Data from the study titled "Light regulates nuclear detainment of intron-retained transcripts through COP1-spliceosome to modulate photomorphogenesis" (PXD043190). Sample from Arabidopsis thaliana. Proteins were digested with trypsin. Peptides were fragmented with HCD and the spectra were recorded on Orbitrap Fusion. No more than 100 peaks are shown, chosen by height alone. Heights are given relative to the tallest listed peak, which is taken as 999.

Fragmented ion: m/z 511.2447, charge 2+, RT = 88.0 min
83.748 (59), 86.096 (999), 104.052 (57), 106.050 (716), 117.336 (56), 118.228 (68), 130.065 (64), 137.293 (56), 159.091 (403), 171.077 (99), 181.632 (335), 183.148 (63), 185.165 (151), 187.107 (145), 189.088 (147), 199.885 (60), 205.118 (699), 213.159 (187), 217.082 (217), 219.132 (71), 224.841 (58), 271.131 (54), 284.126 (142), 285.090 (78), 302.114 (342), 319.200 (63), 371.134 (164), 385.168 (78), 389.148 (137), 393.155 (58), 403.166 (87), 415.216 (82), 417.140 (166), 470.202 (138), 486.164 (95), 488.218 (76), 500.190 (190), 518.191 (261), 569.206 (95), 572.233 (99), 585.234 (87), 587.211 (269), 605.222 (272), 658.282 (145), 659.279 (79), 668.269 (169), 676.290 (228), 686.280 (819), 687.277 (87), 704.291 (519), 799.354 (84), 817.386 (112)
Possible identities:
1. TDWDSVIVS | almost certain
Modified residues: none | Formula: C45H68N10O17 | Calculated mass: 1020.4764 Da | Explained intensity: 72% | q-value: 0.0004 | Precursor neutral mass: 1020.475 Da | Stretches of unproven order: T1-D2
Peak annotations: L/I immonium (86.10), y1 (106.05), W immonium (159.09), int VI-CO (185.17), y2-H2O (187.11), a2 (189.09), y2 (205.12), int VI (213.16), b2 (217.08), int DW (302.11), int WDS-H2O (371.13), int WDS (389.15), b3 (403.17), int DSVI (415.22), int DWD (417.14), int WDSV (488.22), b4 (518.19), b5-H2O (587.21), b5 (605.22), b6-H2O (686.28), b6-H2O iso1 (687.28), b6 (704.29), b7-H2O (799.35), b7 (817.39)